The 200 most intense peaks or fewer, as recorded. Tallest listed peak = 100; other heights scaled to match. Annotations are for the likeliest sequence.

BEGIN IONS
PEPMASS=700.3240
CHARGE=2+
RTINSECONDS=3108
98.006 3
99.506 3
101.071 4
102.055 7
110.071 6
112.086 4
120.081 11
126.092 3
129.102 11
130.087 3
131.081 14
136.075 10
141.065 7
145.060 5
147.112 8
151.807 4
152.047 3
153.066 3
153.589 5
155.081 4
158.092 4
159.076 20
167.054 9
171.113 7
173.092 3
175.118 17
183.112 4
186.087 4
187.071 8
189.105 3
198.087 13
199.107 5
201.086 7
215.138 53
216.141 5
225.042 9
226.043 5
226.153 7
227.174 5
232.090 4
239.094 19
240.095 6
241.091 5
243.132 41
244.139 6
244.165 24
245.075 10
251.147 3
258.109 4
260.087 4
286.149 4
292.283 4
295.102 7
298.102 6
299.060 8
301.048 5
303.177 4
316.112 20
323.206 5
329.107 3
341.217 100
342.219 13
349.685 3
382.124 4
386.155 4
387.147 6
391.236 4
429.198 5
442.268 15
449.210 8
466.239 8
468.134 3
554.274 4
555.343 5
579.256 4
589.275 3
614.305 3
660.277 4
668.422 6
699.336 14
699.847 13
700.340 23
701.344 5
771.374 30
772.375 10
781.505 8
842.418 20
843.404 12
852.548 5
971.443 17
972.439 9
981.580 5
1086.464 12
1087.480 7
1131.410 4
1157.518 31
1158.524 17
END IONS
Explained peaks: 175.118 -> y1, 303.177 -> y3, 466.239 -> y4, 771.374 -> y7, 842.418 -> y8, 971.443 -> y9, 1086.464 -> y10, 1157.518 -> y11, 579.256 -> y11^2+, 243.132 -> b2, 429.198 -> b4, 158.092 -> y1-17, 286.149 -> y3-17, 449.210 -> y4-17, 215.138 -> a2, 298.102 -> internal-EAD-18, 316.112 -> internal-EAD, 387.147 -> internal-ADEA, 102.055 -> imm. E, 112.086 -> imm. R-17, 120.081 -> imm. F, 136.075 -> imm. Y, 216.141 -> a2 isotope, 772.375 -> y7 isotope, 972.439 -> y9 isotope, 1158.524 -> y11 isotope
Ranked matches: {"IEADEAASFYGAR": 0.99}
Mods: none
Bond coverage: 8 of 12
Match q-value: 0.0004
Precursor neutral mass: 1398.633 Da

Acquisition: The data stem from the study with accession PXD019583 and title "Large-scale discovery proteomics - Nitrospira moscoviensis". The biological source of the sample is Nitrospira moscoviensis. Conditions of this sample: run type: fraction series; strain: M-1; genome: NZ_CP011801.1; material: cells; medium: NOB mineral salts medium with nitrite; setting: membrane bioreactor, steady state; extract: soluble protein fraction, high pH reversed-phase fractionated; fraction: high pH fraction 3. Enzyme: trypsin. Run on Q Exactive.